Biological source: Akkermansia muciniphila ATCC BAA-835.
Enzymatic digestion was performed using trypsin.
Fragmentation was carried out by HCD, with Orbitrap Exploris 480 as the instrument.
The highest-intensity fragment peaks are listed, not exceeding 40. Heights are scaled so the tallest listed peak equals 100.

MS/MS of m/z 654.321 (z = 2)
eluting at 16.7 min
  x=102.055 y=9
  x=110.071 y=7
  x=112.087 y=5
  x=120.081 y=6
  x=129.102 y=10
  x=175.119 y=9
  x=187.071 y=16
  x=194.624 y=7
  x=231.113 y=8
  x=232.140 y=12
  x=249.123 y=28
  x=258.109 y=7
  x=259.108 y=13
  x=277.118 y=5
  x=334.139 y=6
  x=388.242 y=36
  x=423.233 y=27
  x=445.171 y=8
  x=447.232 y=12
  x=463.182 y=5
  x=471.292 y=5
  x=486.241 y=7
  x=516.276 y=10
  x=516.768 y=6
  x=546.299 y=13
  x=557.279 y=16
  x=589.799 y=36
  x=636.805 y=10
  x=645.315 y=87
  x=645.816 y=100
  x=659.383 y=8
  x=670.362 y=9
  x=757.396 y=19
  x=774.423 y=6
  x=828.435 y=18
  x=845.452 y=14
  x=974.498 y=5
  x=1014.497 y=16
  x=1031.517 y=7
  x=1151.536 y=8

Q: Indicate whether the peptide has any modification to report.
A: Modifications to report: none.

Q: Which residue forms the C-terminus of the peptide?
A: That is arginine (R).

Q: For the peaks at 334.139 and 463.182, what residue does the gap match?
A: Subtraction gives 129.043, which matches the residue mass of glutamate (E) (129.043).

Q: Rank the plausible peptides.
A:
  EFGEASLADRGR (99%)

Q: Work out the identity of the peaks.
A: y1 (175.119); y2 (232.140); y3 (388.242); y7 (774.423); y8 (845.452); y8^2 (423.233); y9 (974.498); y10 (1031.517); y11^2 (589.799); b2 (277.118); b3 (334.139); b4 (463.182); y4-NH3 (486.241); y5-NH3 (557.279); y6-NH3 (670.362); y7-NH3 (757.396); y8-NH3 (828.435); y10-NH3 (1014.497); b2-H2O (259.108); b4-H2O (445.171); a1 (102.055); a2 (249.123); parent-H2O^2 (645.315); int(GE) (187.071); int(GEA) (258.109); Imm-R-NH3 (112.087); Imm-F (120.081); parent-H2O^2 13C (645.816)

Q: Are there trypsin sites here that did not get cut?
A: 1 missed: after R10.

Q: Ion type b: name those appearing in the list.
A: b2, b3 and b4.

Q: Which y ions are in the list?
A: y1, y2, y3, y7, y8, y9, y10 and y11.